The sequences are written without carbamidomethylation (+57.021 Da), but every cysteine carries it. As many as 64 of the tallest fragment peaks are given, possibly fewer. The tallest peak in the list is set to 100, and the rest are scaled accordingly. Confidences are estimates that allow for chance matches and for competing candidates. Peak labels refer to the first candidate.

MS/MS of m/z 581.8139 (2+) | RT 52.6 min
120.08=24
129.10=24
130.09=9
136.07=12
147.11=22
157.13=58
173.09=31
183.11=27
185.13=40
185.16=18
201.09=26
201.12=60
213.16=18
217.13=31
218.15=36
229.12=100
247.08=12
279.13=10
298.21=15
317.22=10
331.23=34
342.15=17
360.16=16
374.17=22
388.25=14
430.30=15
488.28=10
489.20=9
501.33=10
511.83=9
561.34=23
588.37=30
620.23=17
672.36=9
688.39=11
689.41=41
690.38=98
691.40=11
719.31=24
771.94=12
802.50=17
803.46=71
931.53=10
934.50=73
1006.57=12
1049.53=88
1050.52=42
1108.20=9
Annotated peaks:
ion	m/z
y1 +K	147.11
y2 +A	218.15
y3 +L	331.23
y4 +V	430.30
y5 +M	561.34
y6 +E	690.38
y7 +L	803.46
y8 +M	934.50
y9 +D	1049.53
b2 +ID	229.12
b3 +M	360.16
y1-18	129.10
y1-17	130.09
y6-18	672.36
b3-18	342.15
a2	201.12
internal VL-28	185.16
internal VL	213.16
internal MLE	374.17
internal DMLE	489.20
Plausible peptides:
1. IDMLEMVLAK (prob. 99%)
Formula: C51H91N11O15S2
Calculated monoisotopic mass: 1161.6138 Da
Intensity explained: 57%
Bond coverage: 9 of 9
Measured neutral mass: 1161.613 Da
Order not shown by the fragments: none
Likely co-fragmented peptide: AILVESAEELTSLAVAK (3+, m/z 582.00): b2 185.13, b3 298.21, y3 317.22, y4 388.25, y5 501.33, y6 588.37, y7 689.41, y8 802.50

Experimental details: The digesting enzyme was trypsin. Instrument: Orbitrap Exploris 480 (fragmentation by HCD).